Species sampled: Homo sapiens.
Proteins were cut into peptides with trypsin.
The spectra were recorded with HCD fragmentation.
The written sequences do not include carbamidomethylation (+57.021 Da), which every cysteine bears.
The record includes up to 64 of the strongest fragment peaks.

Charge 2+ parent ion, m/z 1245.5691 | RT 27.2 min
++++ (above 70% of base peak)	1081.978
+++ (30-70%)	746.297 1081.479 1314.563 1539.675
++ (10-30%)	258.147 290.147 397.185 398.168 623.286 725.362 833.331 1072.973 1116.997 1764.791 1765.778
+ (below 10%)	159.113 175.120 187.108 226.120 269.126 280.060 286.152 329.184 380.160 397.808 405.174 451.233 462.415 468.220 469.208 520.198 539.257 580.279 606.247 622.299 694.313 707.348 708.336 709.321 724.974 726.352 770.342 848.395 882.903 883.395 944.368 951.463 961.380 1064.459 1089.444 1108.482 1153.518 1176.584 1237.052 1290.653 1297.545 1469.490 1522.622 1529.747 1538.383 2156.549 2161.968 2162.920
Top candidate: SVAAPGNQPQ[Deamidated]PQPQQQSPEDDDR (0.70); alternatively SVAAPGN[Deamidated]QPQPQPQQQSPEDDDR (0.20); alternatively SVAAPGNQ[Deamidated]PQPQPQQQSPEDDDR (0.10)
Localization is not certain.
Protein: Basic leucine zipper transcriptional factor ATF-like 3 (BATF3, Q9NR55)
Observed mass: 2489.124 Da
Ions assigned (best match): {"a2": 159.113, "y1": 175.120, "b2": 187.108, "QP internal": 226.120, "b3": 258.147, "PGN internal": 269.126, "y2": 290.147, "b4": 329.184, "PGNQ internal": 397.185, "y3": 405.174, "PQPQ internal": 451.233, "NQPQ[Deamidated] internal": 469.208, "y4": 520.198, "b7-NH3": 580.279, "PGNQPQ[Deamidated] internal": 623.286, "b8-H2O": 707.348, "b8-NH3": 708.336, "b8": 725.362, "y6": 746.297, "y13++": 770.342, "y7": 833.331, "y15++": 883.395, "y8-NH3": 944.368, "b10": 951.463, "y8": 961.380, "y19-NH3++": 1072.973, "y19++": 1081.479, "y19++ isotope": 1081.978, "y9": 1089.444, "y20-NH3++": 1108.482, "y20++": 1116.997, "b12": 1176.584, "precursor-NH3++": 1237.052, "y11-NH3": 1297.545, "y11": 1314.563, "b15": 1529.747, "y13": 1539.675, "y15": 1765.778, "y19": 2161.968}